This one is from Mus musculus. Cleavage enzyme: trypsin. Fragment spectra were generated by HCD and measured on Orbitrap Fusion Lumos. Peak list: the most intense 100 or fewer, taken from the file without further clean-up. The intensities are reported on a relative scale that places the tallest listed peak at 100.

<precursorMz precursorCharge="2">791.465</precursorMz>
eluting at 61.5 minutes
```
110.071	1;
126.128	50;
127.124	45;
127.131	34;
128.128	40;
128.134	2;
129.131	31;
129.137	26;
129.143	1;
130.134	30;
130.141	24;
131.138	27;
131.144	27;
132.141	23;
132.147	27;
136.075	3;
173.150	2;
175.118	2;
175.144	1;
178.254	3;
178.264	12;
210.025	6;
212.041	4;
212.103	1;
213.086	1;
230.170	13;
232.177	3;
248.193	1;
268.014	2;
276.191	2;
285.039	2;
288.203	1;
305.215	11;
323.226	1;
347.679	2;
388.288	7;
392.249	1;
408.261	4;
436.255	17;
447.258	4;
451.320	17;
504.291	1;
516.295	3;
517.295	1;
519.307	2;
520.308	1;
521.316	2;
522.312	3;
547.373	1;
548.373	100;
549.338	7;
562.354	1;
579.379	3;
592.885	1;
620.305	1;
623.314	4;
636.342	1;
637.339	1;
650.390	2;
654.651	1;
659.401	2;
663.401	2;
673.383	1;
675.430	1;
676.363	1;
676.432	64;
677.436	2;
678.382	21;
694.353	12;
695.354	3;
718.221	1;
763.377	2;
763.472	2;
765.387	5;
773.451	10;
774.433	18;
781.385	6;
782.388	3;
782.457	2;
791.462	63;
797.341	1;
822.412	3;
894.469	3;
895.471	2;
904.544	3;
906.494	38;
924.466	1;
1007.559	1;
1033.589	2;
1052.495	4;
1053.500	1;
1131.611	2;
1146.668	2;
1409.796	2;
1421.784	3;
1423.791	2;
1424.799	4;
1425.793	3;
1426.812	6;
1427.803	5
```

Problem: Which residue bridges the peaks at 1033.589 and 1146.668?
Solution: The residue mass of leucine or isoleucine (L/I) is 113.084, which matches the gap of 113.079.

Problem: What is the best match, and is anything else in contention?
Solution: [+304.2071]-MLEIDPQK[+304.2071]
Assignment confidence: 99%

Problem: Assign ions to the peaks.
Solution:
tag reporter: 126.128
tag reporter: 127.124
tag reporter: 127.131
tag reporter: 128.128
tag reporter: 128.134
tag reporter: 129.131
tag reporter: 129.137
tag reporter: 129.143
tag reporter: 130.134
tag reporter: 130.141
tag reporter: 131.138
tag reporter: 131.144
tag reporter: 132.141
tag reporter: 132.147
internal DP: 213.086
intact tag: 305.215
a(1): 408.261
b(1): 436.255
y(1): 451.320
b(2): 549.338
y(2)-NH3: 562.354
y(2): 579.379
a(3): 650.390
y(3)-NH3: 659.401
y(3): 676.432
y(3) 13C: 677.436
b(3): 678.382
b(4)-H2O: 773.451
y(4)-NH3: 774.433
precursor-H2O^2: 782.457
precursor^2: 791.462
y(5): 904.544
b(5): 906.494
y(6): 1033.589
b(7): 1131.611
y(7): 1146.668

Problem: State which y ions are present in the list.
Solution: y1, y2, y3, y5, y6 and y7.

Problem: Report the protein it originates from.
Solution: Acetyl-CoA acetyltransferase, mitochondrial (Acat1, Q8QZT1), residues 363 to 370.